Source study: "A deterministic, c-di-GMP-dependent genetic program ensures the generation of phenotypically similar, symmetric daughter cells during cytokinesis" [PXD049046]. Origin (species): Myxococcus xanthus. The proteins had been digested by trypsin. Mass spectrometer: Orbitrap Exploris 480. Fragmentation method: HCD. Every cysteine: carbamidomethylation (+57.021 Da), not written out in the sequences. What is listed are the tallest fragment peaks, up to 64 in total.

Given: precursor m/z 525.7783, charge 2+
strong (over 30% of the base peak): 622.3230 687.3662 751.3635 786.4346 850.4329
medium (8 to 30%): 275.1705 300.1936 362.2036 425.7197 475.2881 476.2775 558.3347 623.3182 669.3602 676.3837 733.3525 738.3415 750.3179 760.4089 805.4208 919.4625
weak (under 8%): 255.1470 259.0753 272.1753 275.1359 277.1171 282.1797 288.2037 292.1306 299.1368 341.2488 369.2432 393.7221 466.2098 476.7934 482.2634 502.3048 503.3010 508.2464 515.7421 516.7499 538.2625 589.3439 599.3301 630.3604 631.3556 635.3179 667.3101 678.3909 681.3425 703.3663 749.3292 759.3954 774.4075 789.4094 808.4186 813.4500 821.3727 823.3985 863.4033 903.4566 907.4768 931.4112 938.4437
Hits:
1. SLVEM[+15.9949]LSAGK (secure, 99%)
Theoretical neutral mass: 1049.5427 Da; Backbone bonds with an ion: 7 of 9; Order not fixed by the main ion series: A8-K10
Peaks accounted for: 275.1705 y3 | 282.1797 b3-H2O | 300.1936 b3 | 362.2036 y4 | 393.7221 y8-CH4SO++ | 425.7197 y8++ | 475.2881 y5 | 482.2634 y9++ | 622.3230 y6 | 687.3662 y7-CH4SO | 733.3525 y7-H2O | 751.3635 y7 | 786.4346 y8-CH4SO | 850.4329 y8